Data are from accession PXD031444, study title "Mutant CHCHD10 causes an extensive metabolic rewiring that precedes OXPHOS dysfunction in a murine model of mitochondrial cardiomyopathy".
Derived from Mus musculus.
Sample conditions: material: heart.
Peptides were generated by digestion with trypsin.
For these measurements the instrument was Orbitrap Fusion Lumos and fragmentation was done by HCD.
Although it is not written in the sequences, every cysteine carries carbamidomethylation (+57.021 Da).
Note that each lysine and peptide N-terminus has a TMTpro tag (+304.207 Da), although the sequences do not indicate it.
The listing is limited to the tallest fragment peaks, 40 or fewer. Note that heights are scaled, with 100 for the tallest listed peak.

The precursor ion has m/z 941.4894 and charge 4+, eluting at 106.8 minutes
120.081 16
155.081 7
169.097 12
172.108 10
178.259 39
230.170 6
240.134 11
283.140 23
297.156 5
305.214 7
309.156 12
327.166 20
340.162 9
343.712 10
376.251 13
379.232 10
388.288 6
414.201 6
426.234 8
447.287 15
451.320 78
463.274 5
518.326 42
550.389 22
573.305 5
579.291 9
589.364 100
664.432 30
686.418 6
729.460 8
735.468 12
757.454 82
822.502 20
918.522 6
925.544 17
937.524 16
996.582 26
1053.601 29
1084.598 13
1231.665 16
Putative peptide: AAAAPAPAAGPGQMSFTFASPTQVFFDSANVK - almost certain, 99%
Modified residues: only the fixed ones
Cleavages seen: 17 of 31
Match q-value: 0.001
Neutral mass: 3761.928 Da
Peak identities: 120.081 immonium F | 155.081 internal GP | 169.097 internal AP | 240.134 internal AAP | 283.140 internal PGQ | 297.156 internal PAAG | 305.214 tag ion | 309.156 internal PTQ-H2O | 327.166 internal PTQ | 340.162 internal GPGQ | 376.251 b1 | 414.201 internal SPTQ | 426.234 internal PTQV | 447.287 b2 | 451.320 y1 | 518.326 b3 | 550.389 y2 | 573.305 internal PTQVF | 589.364 b4 | 664.432 y3 | 686.418 b5 | 729.460 a6 | 735.468 y4 | 757.454 b6 | 822.502 y5 | 925.544 b8 | 937.524 y6 | 996.582 b9 | 1053.601 b10 | 1084.598 y7 | 1231.665 y8